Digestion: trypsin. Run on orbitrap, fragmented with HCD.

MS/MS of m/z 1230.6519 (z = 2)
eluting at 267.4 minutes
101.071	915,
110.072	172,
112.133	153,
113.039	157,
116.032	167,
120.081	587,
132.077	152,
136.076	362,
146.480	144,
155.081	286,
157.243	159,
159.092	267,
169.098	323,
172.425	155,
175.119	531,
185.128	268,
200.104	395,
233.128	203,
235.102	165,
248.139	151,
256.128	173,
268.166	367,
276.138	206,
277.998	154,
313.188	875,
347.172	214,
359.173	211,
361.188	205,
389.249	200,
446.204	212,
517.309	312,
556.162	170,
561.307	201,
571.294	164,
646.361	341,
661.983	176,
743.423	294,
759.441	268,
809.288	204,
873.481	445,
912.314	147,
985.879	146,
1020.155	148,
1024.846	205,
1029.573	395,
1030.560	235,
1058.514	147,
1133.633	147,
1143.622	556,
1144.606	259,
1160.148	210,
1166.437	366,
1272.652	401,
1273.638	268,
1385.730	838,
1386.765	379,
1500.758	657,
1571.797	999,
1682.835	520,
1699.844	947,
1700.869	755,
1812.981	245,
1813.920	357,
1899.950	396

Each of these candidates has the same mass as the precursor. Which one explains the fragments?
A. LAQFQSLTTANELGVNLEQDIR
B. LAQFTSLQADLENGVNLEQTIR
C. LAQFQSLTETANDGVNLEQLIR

LAQFTSLQADLENGVNLEQTIR, choice B. The b and y ions that match come to 4 for A, 18 for B and 4 for C.

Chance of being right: 0.90
Ions assigned: {"y_1 +R": 175.119, "y_3 +TI": 389.249, "y_4 +Q": 517.309, "y_5 +E": 646.361, "y_6 +L": 759.441, "y_7 +N": 873.481, "y_9 +GV": 1029.573, "y_10 +N": 1143.622, "y_11 +E": 1272.652, "y_12 +L": 1385.730, "y_13 +D": 1500.758, "y_14 +A": 1571.797, "y_15 +Q": 1699.844, "y_16 +L": 1812.981, "y_17 +S": 1899.950, "b_2 +LA": 185.128, "b_3 +Q": 313.188, "b_5 +FT": 561.307, "y_15-NH3": 1682.835, "b_7-H2O": 743.423, "b_10-NH3": 1058.514, "internal AQ": 200.104, "internal AQF": 347.172, "imm. Q": 101.071, "imm. F": 120.081}